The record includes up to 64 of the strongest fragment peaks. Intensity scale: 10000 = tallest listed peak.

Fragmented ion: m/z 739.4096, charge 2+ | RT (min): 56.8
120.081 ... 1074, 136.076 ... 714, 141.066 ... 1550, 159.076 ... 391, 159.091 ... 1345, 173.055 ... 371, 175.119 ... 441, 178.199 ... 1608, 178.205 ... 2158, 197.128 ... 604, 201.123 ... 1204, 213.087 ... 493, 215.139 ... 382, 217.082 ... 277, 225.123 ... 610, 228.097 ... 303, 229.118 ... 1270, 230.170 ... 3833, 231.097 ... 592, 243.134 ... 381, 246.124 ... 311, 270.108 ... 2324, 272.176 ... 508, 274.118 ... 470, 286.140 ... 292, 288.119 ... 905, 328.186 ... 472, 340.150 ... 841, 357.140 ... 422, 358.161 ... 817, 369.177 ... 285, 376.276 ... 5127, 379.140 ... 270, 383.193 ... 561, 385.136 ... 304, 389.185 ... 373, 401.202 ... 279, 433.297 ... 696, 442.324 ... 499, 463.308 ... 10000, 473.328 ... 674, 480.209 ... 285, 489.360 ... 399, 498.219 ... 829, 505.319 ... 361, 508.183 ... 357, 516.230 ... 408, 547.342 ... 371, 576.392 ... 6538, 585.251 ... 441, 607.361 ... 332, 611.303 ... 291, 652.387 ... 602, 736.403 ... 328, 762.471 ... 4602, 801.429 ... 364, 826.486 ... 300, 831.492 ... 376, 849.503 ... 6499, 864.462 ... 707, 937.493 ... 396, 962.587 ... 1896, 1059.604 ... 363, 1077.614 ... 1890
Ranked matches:
- GTELDLSWISK(+229.16): high
Chemical formula: C64[13C]4H109N14[15N]O21
Precursor error: +1.3 ppm
Explained intensity: 77%
Cleavages seen: 9 of 10
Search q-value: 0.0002
Protein match: Deoxyribose-phosphate aldolase (Dera, Q91YP3)
Location: 7-17
Taxon: Mus musculus
Precursor neutral mass: 1476.805 Da
Order not shown by the fragments: G1-T2
Labelled peaks: 376.276 [y1], 463.308 [y2], 576.392 [y3], 762.471 [y4], 849.503 [y5], 962.587 [y6], 1077.614 [y7], 159.076 [b2], 288.119 [b3], 401.202 [b4], 516.230 [b5], 831.492 [y5-18], 1059.604 [y7-18], 141.066 [b2-18], 270.108 [b3-18], 383.193 [b4-18], 498.219 [b5-18], 611.303 [b6-18], 201.123 [internal LS], 213.087 [internal TE-18], 215.139 [internal EL-28], 225.123 [internal EL-18], 229.118 [internal LD], 231.097 [internal TE], 243.134 [internal EL], 246.124 [internal SW-28], 274.118 [internal SW], 340.150 [internal ELD-18], 358.161 [internal ELD], 159.091 [imm W], 230.170 [cleaved tag]

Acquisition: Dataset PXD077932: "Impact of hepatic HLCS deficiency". The sample under study is from Mus musculus. The sample: run type: fraction series; material: liver; genotype: Hlcs floxed; time: 24 h fasted; tmt mix: eGFP-injected control and iCre-injected Hlcs liver knockout; fraction: 2. Digestion: trypsin. Measured on Orbitrap Fusion Lumos (HCD).